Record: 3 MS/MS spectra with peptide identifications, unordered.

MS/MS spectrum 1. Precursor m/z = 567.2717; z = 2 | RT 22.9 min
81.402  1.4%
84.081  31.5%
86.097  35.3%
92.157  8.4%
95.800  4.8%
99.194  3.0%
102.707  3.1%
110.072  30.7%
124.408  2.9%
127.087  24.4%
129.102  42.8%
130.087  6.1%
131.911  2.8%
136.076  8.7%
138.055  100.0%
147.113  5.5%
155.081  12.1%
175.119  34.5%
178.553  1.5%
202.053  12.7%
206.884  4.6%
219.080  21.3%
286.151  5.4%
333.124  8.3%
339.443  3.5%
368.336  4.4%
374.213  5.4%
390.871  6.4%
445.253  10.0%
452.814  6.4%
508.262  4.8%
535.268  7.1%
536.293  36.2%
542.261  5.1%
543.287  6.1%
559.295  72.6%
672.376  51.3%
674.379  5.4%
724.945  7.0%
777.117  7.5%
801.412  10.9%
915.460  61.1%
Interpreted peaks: {"y1": 175.12, "y3": 374.21, "y4": 445.25, "y5": 559.30, "y6": 672.38, "y7": 801.41, "y8": 915.46, "b2": 219.08, "b3": 333.12, "y2-NH3": 286.15, "y5-NH3": 542.26, "b2-CH4SO": 155.08, "precursor-CH4SO++": 535.27, "imm(L/I)": 86.10}
Proposed peptide: AM[Oxidation]NEINAAQR
Estimated confidence: 99%
PTMs: oxidation on M2
Formula: C44H76N16O17S
Cleavages seen: 7 of 9

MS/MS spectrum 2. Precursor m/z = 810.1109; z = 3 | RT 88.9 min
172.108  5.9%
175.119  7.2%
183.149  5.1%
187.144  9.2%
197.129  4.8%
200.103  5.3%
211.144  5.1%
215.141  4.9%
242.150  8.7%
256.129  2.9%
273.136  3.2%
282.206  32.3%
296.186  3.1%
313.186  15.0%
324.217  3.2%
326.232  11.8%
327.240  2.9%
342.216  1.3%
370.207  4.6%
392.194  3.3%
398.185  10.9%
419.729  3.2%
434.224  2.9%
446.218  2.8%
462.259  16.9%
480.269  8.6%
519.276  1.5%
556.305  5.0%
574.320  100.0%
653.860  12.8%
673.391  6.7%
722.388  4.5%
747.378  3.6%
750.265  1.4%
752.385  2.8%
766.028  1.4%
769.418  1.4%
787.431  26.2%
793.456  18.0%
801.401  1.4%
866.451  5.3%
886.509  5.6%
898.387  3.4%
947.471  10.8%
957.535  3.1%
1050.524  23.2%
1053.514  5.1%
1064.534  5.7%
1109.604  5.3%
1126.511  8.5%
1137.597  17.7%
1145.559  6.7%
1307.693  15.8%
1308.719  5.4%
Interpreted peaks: {"y6": 574.32, "y7": 673.39, "y8": 787.43, "y9": 886.51, "y10": 957.54, "b2": 200.10, "b3": 313.19, "y6-H2O": 556.31, "y8-H2O": 769.42, "y15-NH3++": 722.39, "b10-H2O++": 519.28, "b11-NH3": 1137.60, "b13-NH3": 1307.69, "b13-H2O++": 653.86, "a2": 172.11, "internal VP": 197.13, "internal PGT": 256.13}
Proposed peptide: QAIVDGLRDSVLGFAVNVPGTTAK
Estimated confidence: 90%
PTMs: none
Formula: C107H178N30O34
Cleavages seen: 7 of 23

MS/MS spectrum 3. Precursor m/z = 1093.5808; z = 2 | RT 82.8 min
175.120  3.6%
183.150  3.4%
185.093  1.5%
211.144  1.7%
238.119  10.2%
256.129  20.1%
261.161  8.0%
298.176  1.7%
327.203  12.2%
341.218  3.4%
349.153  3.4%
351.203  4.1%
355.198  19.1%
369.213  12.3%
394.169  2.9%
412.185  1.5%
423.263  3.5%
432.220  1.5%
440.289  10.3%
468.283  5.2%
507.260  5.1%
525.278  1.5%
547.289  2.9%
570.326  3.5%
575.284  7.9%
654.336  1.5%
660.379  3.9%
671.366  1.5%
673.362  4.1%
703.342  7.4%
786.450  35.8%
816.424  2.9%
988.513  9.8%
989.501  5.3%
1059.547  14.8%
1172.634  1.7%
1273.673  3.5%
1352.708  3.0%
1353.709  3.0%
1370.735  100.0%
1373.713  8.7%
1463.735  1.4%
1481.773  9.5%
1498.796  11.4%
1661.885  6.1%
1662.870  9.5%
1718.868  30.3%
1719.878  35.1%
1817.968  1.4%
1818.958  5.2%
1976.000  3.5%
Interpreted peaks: {"y1": 175.12, "y3": 432.22, "y6": 673.36, "y7": 786.45, "y9": 988.51, "y10": 1059.55, "y11": 1172.63, "y12": 1273.67, "y13": 1370.74, "y14": 1498.80, "y16": 1718.87, "y17": 1817.97, "y19": 1976.00, "b2": 211.14, "b3": 298.18, "b4": 369.21, "b5": 468.28, "b8": 816.42, "y13-H2O": 1352.71, "y13-NH3": 1353.71, "y14-NH3": 1481.77, "b4-H2O": 351.20, "a2": 183.15, "a4": 341.22, "a5": 440.29, "internal PS": 185.09, "internal PSA-H2O": 238.12, "internal PSA": 256.13, "internal GYQ": 349.15, "internal PSAV": 355.20, "internal PSAVGY": 575.28, "y16 M+1": 1719.88}
Proposed peptide: IPSAVGYQPTLASDLGALQER
Estimated confidence: 99%
PTMs: none
Formula: C96H156N26O32
Cleavages seen: 14 of 20

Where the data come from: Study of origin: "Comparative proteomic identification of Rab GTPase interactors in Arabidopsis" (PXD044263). In terms of species, the sample is from Arabidopsis thaliana. Experimental condition: strain: Col-0; material: roots; treatment: naphthyl acetic acid; dose: 5 µM; time: 3 days after treatment (17 days growth); medium: 0.3x Murashige and Skoog, 1% sucrose, liquid; extract: anti-GFP co-immunoprecipitation of crosslinked microsomes. The digesting enzyme was trypsin. These spectra were measured on Q Exactive.